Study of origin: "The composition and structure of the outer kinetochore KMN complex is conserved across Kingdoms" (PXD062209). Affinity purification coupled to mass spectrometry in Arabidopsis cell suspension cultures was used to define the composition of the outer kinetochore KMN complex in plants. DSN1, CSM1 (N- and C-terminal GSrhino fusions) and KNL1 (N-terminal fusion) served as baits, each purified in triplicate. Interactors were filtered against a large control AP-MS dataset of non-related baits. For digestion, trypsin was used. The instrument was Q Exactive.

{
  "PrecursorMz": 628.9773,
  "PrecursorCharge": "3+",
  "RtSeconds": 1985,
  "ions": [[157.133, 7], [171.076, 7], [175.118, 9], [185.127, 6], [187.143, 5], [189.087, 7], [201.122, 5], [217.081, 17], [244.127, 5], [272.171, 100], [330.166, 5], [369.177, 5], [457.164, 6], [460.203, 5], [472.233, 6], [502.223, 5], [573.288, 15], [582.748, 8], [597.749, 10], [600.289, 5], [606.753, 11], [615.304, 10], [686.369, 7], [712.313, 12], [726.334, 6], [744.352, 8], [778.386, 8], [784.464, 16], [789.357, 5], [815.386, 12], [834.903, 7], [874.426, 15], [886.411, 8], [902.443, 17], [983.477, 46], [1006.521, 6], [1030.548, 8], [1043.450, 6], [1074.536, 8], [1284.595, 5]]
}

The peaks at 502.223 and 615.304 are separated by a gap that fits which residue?
Here the gap is 113.081, a match for leucine or isoleucine (L/I) with its residue mass of 113.084.

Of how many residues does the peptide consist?
The peptide is 17 residues long.

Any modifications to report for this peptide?
None to report.

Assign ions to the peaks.
175.118 y1; 272.171 y2; 502.223 y4; 615.304 y5; 744.352 y6; 815.386 y7; 983.477 y9; 778.386 y14^2; 217.081 b2; 330.166 b3; 789.357 b7; 902.443 b8; 726.334 y6-H2O; 189.087 a2; 201.122 internal-IS; 244.127 internal-DK; 369.177 internal-PAAE; 460.203 internal-SEDK

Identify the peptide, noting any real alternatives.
{"TDISEDKIPAAELDDPR": 0.99}

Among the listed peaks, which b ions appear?
b2, b3, b7 and b8.

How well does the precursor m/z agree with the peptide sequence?
The calculated m/z is 628.9777, so the error is -0.6 ppm.

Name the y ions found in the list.
y1, y2, y4, y5, y6, y7, y9 and y14.